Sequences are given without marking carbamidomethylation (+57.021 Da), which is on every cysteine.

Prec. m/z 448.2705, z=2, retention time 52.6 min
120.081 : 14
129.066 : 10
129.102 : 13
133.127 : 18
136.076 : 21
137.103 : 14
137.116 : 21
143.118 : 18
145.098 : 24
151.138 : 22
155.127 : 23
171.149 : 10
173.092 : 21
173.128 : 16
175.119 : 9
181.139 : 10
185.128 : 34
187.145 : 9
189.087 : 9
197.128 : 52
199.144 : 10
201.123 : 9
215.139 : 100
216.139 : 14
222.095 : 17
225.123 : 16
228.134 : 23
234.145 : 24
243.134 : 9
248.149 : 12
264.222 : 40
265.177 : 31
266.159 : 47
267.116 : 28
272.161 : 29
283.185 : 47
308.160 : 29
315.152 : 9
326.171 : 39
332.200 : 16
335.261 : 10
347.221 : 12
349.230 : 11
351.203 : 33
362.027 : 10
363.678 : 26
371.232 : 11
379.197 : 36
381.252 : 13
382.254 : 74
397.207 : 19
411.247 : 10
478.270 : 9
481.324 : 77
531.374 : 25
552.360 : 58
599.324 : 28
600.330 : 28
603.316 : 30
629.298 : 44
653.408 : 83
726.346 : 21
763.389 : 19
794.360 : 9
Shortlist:
#1 ELTAVVQK[+8.0142]	99%
Modified residues: a heavy SILAC label on K8; Calculated monoisotopic mass: 894.5266 Da; Protein match: Small ribosomal subunit protein uS3 (RPS3, P23396); Protein positions: 68-75; Residues whose order the peaks leave open: E1-L2
Assigned peaks:
- 137.116: y1-18
- 155.127: y1
- 215.139: a2
- 225.123: b2-18
- 243.134: b2
- 265.177: y2-18
- 266.159: y2-17
- 272.161: int. TAV
- 283.185: y2
- 326.171: b3-18
- 371.232: int. TAVV
- 382.254: y3
- 397.207: b4-18
- 481.324: y4
- 552.360: y5
- 653.408: y6

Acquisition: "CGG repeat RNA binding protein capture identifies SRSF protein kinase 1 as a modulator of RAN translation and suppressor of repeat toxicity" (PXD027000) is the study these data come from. organism=Homo sapiens. Recorded for this sample: strain: HEK293T; material: cells; extract: FLAG pull-down of PP7-tagged RNA. Enzyme: trypsin. Instrument = Orbitrap Fusion; fragmentation = HCD.